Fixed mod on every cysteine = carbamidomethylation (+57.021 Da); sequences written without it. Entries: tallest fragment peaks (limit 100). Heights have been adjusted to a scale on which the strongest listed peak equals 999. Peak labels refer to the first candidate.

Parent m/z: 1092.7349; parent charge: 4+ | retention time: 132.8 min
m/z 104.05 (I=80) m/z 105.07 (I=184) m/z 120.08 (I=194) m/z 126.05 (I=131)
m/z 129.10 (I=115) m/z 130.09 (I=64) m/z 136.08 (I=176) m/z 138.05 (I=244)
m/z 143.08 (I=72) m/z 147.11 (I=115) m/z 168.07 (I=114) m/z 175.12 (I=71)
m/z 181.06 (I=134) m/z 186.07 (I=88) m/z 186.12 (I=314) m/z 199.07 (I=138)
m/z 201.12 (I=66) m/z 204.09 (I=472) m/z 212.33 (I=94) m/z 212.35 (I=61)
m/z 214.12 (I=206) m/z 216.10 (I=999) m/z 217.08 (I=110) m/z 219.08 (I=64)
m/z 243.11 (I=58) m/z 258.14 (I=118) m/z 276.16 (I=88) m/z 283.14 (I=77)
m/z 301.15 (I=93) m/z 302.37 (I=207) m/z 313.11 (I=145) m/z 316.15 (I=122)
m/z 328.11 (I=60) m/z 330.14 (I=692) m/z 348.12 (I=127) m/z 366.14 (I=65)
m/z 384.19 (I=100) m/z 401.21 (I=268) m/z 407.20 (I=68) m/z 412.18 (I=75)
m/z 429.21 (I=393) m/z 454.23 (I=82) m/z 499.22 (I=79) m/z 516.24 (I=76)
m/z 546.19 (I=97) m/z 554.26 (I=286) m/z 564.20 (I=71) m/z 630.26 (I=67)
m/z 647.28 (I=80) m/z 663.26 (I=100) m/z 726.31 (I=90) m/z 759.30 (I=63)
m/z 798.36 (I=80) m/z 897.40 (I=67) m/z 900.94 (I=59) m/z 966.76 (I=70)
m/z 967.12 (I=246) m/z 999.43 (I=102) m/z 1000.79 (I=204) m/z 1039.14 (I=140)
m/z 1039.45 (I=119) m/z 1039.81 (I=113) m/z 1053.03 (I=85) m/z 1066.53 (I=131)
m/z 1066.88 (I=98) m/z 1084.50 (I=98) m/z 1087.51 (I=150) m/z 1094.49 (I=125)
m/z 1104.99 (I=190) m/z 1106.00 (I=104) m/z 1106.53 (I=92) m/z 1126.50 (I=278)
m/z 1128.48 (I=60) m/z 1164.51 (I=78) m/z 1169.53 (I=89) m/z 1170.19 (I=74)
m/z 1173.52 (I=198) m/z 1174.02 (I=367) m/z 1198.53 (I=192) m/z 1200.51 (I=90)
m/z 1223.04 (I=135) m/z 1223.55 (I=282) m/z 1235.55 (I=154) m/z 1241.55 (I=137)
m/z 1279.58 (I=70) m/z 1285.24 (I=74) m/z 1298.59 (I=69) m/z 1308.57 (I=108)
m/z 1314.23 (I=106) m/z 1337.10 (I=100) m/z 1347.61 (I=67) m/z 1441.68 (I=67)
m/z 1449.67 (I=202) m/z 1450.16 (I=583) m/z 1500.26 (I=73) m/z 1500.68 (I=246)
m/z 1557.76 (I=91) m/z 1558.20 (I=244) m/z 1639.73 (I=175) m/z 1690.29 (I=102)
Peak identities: y1 +K at 147.11, y2 +E at 276.16, y3 +M at 407.20, y4 +F at 554.26, y6 +GD at 726.31, y8 +CL at 999.43, y9 +E at 1128.48, y11 +VA at 1298.59, y20^2+ at 1104.99, y21^2+ +H at 1173.52, y22^2+ +V at 1223.04, y26^2+ at 1449.67, y26^3+ at 966.76, b2 +SQ at 216.10, b3 +N at 330.14, b4 +V at 429.21, b5 +S at 516.24, b6 +M at 647.28, b24^2+ at 1279.58, y1-H2O at 129.10, y1-NH3 at 130.09, y2-H2O at 258.14, y15-NH3^2+ at 897.40, y21-H2O^2+ at 1164.51, b2-NH3 at 199.07, b3-NH3 at 313.11, b4-NH3 at 412.18, b5-NH3 at 499.22, b6-NH3 at 630.26, b7-NH3 at 759.30, a4 at 401.21, internal NVS-H2O at 283.14, internal NVS at 301.15, internal SEV at 316.15, internal SME at 348.12, internal PENI at 454.23, immonium M at 104.05, immonium F at 120.08, immonium Y at 136.08, y21^2+ M+1 at 1174.02, y22^2+ M+1 at 1223.55, y26^2+ M+1 at 1450.16
Peptide matches:
#1 SQNVSMESEVYDTPENIVHGS[-18.0106]GSQLFDHVAECLGDFMEK, 30%
#2 SQNVSMESEVYDTPENIVHGSGS[-18.0106]QLFDHVAECLGDFMEK, 30%
#3 SQNVSMESEVYDTPENIVHGSGSQLFD[-18.0106]HVAECLGDFMEK, 25%
Observed mass: 4366.910 Da

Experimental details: The study's record names Mus musculus and Rattus norvegicus. Sample details: material: brain membrane fraction; treatment: none (input membranes); method: Q Exactive HF-X, HCD top25. enzyme=trypsin. Precursors were fragmented using HCD.